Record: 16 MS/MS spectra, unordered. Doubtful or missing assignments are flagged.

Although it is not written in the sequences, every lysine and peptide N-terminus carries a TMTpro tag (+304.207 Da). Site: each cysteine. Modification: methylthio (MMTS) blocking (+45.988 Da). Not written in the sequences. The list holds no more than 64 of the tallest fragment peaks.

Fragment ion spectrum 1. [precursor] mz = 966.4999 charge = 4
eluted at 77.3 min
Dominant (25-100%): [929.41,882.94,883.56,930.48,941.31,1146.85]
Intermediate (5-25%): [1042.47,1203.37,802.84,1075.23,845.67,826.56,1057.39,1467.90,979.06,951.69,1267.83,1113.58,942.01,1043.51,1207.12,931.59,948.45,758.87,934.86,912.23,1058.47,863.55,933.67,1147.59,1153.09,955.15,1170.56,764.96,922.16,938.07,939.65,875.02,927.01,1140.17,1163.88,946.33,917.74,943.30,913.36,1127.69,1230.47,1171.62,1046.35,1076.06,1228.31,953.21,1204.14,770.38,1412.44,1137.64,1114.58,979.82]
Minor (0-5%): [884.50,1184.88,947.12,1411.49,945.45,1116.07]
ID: SPGKAEAESDALPDDTVIESEALPSDIAAEAR (90%)
Interpreted peaks:
929.41,y9
1042.47,y10
1113.58,y11
826.56,b11^2
882.94,b12^2
1146.85,b17^2
1203.37,b18^2
1267.83,b19^2
1467.90,b23^2
930.48,y9 13C
1043.51,y10 13C
1114.58,y11 13C

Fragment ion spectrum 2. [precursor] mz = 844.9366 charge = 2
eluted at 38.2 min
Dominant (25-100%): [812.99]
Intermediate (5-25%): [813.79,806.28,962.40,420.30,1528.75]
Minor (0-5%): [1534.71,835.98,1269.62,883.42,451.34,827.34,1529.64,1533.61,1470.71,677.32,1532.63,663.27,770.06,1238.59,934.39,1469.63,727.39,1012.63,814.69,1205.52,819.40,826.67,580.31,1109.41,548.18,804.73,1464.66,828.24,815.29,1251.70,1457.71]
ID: DQEEGVM(+15.99)EK (99%)
Interpreted peaks:
451.34,y1
580.31,y2
727.39,y3
883.42,y5
1269.62,y8
420.30,b1
677.32,b3
806.28,b4
962.40,b6
1238.59,b8
835.98,parent-18^2

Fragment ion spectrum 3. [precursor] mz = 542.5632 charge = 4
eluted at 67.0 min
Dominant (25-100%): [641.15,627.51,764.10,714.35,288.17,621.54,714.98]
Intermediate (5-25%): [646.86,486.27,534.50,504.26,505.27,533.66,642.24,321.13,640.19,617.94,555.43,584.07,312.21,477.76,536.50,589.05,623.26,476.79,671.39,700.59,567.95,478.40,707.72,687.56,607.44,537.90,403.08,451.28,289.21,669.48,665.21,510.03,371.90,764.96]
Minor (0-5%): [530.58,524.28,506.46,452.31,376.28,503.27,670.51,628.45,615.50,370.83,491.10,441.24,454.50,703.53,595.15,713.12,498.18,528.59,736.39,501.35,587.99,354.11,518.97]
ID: no reliable match

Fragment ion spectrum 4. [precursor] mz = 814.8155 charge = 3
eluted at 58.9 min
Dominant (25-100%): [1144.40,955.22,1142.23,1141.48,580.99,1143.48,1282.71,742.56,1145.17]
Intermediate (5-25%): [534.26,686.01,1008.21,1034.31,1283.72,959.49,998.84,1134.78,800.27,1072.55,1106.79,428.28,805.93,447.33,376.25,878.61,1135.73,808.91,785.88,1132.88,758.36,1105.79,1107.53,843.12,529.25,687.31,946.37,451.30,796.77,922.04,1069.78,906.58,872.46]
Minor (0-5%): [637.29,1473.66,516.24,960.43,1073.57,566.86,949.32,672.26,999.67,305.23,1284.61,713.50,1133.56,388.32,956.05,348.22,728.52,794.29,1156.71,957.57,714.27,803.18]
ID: no confident match

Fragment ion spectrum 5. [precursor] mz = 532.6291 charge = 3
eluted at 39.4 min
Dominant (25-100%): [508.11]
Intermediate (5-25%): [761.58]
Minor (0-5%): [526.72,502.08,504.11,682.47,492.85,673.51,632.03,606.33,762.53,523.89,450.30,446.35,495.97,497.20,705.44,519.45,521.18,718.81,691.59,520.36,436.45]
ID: ETGLWSVTVSGR (55%)
Interpreted peaks:
526.72,parent-18^3

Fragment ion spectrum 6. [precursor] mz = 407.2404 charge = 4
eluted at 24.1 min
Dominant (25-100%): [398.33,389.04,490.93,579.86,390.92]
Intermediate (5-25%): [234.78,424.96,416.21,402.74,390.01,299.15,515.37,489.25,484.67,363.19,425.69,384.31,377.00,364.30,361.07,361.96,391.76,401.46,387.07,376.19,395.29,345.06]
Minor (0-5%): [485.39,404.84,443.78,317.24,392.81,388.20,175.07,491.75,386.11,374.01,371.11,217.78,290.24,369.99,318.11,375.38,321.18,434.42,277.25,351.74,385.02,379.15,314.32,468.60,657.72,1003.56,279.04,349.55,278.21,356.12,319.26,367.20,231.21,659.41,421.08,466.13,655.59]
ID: YKEEHRR (75%)
Interpreted peaks:
175.07,y1
299.15,y4^2
515.37,b3^2
484.67,b6^3
234.78,y3^2 or b1^2
579.86,y6^2 or b4^2
402.74,parent-18^4

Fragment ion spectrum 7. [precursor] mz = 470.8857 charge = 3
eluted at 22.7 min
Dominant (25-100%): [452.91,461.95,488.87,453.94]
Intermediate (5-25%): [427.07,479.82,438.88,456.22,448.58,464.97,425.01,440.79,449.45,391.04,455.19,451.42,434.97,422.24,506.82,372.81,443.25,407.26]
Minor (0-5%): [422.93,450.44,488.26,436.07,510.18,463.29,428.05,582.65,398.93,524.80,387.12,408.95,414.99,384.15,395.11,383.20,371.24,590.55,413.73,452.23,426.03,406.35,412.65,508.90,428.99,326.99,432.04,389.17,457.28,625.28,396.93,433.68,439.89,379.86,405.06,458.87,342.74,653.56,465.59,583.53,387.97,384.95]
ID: unknown

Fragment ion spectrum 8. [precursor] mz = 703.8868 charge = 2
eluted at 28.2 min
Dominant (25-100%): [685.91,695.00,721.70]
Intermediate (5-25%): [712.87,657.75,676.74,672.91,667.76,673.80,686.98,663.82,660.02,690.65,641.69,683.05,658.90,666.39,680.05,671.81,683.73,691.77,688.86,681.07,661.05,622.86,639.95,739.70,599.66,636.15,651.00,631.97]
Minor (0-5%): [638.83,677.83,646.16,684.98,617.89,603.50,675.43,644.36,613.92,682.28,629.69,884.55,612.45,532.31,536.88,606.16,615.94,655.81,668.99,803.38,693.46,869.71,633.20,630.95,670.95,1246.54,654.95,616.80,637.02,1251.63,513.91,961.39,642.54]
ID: unknown

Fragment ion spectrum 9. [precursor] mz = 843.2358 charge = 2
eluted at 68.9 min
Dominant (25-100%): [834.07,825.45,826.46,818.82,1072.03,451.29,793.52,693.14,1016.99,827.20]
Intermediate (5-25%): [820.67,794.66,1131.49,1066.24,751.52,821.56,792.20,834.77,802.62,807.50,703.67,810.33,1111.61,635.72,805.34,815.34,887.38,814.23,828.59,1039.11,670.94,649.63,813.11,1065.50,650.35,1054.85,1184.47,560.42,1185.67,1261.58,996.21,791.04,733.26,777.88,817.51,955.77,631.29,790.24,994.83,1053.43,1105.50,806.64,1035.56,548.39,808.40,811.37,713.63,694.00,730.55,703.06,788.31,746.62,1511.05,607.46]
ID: unidentified

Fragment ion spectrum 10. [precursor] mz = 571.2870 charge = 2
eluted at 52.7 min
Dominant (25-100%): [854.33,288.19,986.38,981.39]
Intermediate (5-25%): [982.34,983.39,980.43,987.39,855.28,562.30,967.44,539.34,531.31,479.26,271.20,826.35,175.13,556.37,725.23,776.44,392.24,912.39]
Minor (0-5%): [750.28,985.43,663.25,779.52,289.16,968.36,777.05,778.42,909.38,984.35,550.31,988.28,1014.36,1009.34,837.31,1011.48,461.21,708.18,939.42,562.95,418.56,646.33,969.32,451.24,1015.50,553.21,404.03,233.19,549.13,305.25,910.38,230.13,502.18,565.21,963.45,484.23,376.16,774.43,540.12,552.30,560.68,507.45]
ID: SSPCELR (60%)
Interpreted peaks:
175.13,y1
288.19,y2
663.25,y5
750.28,y6
392.24,b1
479.26,b2
725.23,b4
854.33,b5
967.44,b6
271.20,y2-17
461.21,b2-18
837.31,b5-17
826.35,a5
562.30,parent-18^2
855.28,b5 13C
968.36,b6 13C

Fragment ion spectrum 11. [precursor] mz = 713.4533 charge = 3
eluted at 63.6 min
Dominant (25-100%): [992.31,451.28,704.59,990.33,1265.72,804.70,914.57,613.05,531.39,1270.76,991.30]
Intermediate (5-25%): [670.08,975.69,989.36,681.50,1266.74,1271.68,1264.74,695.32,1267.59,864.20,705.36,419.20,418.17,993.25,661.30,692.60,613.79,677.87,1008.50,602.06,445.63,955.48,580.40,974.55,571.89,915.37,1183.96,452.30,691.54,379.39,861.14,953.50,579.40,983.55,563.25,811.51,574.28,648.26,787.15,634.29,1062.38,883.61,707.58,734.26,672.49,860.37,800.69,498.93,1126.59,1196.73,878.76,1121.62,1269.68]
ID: LLPGNDVEIKK (85%)
Interpreted peaks:
451.28,y1
883.61,y2
613.05,y5^2
804.70,y9^2
861.14,y10^2
418.17,b1
531.39,b2
914.57,b6
571.89,b8^2
707.58,parent-18^3
452.30,y1 13C

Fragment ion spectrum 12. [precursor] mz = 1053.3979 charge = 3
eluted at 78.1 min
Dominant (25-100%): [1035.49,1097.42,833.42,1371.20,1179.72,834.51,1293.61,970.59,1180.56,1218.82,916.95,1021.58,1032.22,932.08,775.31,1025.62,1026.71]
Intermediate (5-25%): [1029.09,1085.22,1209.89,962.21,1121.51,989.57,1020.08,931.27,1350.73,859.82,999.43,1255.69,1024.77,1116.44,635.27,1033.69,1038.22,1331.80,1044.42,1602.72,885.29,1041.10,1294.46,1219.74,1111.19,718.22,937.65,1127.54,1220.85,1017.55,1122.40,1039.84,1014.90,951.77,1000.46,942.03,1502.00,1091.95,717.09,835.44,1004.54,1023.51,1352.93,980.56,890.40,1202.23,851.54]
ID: unassigned

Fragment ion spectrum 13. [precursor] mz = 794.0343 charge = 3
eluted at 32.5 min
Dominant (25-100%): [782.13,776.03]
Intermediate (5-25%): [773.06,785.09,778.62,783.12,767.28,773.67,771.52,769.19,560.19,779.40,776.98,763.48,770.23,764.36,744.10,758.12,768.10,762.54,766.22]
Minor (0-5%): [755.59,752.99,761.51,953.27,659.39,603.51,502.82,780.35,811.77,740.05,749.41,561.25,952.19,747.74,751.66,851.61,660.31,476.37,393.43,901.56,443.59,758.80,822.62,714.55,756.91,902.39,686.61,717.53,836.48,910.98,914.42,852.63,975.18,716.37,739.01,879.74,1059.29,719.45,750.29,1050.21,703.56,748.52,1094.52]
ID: not identified

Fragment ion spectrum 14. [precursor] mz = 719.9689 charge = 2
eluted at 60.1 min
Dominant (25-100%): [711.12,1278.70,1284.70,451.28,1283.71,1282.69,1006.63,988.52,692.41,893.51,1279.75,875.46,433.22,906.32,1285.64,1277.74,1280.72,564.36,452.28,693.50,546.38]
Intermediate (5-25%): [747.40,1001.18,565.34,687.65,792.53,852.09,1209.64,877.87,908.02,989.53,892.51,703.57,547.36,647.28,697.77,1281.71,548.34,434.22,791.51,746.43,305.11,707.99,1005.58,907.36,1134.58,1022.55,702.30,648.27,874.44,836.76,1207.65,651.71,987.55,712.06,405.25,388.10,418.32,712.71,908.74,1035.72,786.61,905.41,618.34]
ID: QLTVQLK as its M+1 isotope (85%)
Interpreted peaks:
451.28,y1
564.36,y2
692.41,y3
791.51,y4
892.51,y5
1005.58,y6
433.22,b1
647.28,b3
746.43,b4
874.44,b5
987.55,b6
405.25,a1
546.38,b2 or y2-18
452.28,y1 13C

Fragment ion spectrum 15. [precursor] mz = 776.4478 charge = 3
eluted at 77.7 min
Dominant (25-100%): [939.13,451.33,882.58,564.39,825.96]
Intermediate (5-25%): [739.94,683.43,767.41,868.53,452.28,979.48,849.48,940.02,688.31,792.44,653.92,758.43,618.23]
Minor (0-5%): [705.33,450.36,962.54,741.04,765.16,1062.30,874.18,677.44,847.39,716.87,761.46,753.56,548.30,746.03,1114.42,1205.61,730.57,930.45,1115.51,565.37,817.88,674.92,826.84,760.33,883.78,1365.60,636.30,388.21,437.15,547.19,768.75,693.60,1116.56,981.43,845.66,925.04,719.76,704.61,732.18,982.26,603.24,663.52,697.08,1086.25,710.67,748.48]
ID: not identified

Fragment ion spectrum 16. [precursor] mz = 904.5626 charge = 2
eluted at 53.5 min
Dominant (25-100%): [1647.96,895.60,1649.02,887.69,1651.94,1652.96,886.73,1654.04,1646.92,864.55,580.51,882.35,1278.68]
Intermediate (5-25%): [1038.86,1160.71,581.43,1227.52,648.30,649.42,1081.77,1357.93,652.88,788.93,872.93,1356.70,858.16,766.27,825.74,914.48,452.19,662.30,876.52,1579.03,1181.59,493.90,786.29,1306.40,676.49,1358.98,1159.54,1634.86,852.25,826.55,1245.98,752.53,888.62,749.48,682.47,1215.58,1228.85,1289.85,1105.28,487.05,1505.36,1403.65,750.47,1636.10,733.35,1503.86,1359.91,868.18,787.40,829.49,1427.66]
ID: no peptide assigned

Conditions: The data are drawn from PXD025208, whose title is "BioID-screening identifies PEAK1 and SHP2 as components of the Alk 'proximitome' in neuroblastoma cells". The sample was prepared from Homo sapiens. Recorded for this sample: strain: neuroblastoma cell line expressing inducible ALK-BirA*; material: cells; extract: streptavidin pull-down of biotinylated proteins. Proteins were subjected to digestion with trypsin. Instrument used: Orbitrap Fusion Lumos. Fragmentation used: CID. MS2 resolution: low (0.5 m/z tolerance).